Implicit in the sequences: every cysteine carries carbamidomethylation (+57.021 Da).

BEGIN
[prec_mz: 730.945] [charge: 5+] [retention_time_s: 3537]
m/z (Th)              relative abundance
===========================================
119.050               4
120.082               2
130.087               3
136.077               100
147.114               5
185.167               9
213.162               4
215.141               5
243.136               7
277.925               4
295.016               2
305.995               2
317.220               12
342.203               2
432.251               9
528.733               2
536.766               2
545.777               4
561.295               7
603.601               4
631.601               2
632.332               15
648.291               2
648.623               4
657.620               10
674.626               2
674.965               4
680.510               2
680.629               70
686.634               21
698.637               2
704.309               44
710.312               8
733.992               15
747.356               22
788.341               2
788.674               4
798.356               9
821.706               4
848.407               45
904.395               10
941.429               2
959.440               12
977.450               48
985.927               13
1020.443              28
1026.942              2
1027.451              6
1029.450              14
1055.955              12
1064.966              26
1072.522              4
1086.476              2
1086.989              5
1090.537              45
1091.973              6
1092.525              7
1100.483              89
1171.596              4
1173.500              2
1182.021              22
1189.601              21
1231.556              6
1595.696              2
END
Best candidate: FPTSLGGHGADAMHTDPDYSAAYVVIETDAEDGIK, probability 0.99
Modified residues: none; Formula: C159H236N40O57S; Theoretical neutral mass: 3649.6519 Da; Share of listed intensity explained: 78%; Cleavages seen: 17 of 34; From protein: Mitochondrial enolase superfamily member 1 (ENOSF1, Q7L5Y1); Position in protein: 16-50; Species: Homo sapiens; Measured neutral mass: 3649.689 Da
Fragment assignments: 120.082 [imm. F], 130.087 [y(1)-NH3], 136.077 [imm. Y], 147.114 [y(1)], 185.167 [internal VI-CO], 213.162 [internal VI], 215.141 [internal IE-CO], 243.136 [internal IE], 317.220 [y(3)], 342.203 [internal VIE], 432.251 [y(4)], 536.766 [y(10)-H2O^2], 545.777 [y(10)^2], 561.295 [y(5)], 632.332 [y(6)], 657.620 [b(19)^3], 686.634 [b(20)^3], 710.312 [b(21)^3], 733.992 [b(22)^3], 747.356 [y(7)], 788.341 [b(23)^3], 788.674 [b(23)^3+i], 798.356 [b(16)^2], 848.407 [y(8)], 904.395 [b(18)^2], 959.440 [y(9)-H2O], 977.450 [y(9)], 985.927 [b(19)^2], 1020.443 [b(20)-H2O^2], 1029.450 [b(20)^2], 1055.955 [b(21)-H2O^2], 1064.966 [b(21)^2], 1072.522 [y(10)-H2O], 1090.537 [y(10)], 1100.483 [b(22)^2], 1171.596 [y(11)-H2O], 1182.021 [b(23)^2], 1189.601 [y(11)], 1231.556 [b(24)^2], 1595.696 [b(16)]

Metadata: The sample material stems from Homo sapiens. Digestion of the proteins employed trypsin. These are HCD spectra.